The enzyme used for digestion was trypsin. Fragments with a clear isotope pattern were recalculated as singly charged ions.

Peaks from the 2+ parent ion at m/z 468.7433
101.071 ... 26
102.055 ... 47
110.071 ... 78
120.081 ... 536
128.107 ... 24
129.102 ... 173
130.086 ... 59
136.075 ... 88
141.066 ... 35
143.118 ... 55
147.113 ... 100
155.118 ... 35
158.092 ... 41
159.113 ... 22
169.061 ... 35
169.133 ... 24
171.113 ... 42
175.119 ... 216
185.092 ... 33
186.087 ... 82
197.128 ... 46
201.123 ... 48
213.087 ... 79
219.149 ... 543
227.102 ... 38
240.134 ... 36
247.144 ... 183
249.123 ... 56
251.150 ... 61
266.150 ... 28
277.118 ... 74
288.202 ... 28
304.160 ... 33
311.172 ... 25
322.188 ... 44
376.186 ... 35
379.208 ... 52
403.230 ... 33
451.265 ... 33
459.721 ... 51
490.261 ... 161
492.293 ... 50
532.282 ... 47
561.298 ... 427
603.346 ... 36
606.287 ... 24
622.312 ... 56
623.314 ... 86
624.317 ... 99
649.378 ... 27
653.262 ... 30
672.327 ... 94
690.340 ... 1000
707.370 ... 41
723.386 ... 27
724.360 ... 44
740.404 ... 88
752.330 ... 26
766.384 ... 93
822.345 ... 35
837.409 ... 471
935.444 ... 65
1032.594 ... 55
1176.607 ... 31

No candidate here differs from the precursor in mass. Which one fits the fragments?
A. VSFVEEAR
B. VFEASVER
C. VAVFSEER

The answer is B. Matches (b and y ions) = 2 for A, 9 for B and 5 for C.

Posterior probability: 0.99
Assigned peaks: 102.055 = imm E, 120.081 = imm F, 158.092 = y1-NH3, 175.119 = y1, 219.149 = a2, 247.144 = b2, 249.123 = int FE-CO, 277.118 = int FE, 304.160 = y2, 376.186 = b3, 403.230 = y3, 490.261 = y4, 561.298 = y5, 672.327 = y6-H2O, 690.340 = y6, 837.409 = y7